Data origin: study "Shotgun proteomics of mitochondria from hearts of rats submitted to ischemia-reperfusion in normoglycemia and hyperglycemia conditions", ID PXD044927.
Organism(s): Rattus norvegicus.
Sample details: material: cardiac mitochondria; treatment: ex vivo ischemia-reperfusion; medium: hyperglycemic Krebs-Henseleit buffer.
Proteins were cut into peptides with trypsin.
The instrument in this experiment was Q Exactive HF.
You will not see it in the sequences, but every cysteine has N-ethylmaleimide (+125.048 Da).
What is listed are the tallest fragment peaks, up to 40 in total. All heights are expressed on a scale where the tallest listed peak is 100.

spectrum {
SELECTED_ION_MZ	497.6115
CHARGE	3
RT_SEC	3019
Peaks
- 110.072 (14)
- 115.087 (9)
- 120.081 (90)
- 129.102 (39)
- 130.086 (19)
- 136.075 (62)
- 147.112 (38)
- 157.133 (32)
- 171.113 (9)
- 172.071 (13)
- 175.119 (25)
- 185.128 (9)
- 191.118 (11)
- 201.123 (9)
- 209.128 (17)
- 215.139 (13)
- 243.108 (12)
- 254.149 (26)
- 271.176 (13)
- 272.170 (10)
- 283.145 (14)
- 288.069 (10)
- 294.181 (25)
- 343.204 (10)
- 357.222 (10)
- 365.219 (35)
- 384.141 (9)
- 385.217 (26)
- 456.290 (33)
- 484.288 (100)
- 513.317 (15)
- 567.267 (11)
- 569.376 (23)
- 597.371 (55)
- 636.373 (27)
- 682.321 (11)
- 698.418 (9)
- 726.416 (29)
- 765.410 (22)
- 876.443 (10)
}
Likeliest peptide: REVVLEEGTIAFK
Certainty: very high, 99%
Also possible: none
Mods: none
Formula: C67H111N17O21
Monoisotopic mass: 1489.8140 Da
Intensity explained: 68%
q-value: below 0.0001
Order not shown by the fragments: R1-V3, G8-I10
Peak labels: 120.081: imm. F; 129.102: y1-H2O; 130.086: y1-NH3; 147.112: y1; 157.133: internal-IA-CO; 185.128: internal-IA; 215.139: internal-TI; 294.181: y2; 357.222: a3; 365.219: y3; 385.217: b3; 456.290: a4; 484.288: b4; 569.376: a5; 597.371: b5; 636.373: y6; 698.418: a6; 726.416: b6; 765.410: y7; 876.443: y8-H2O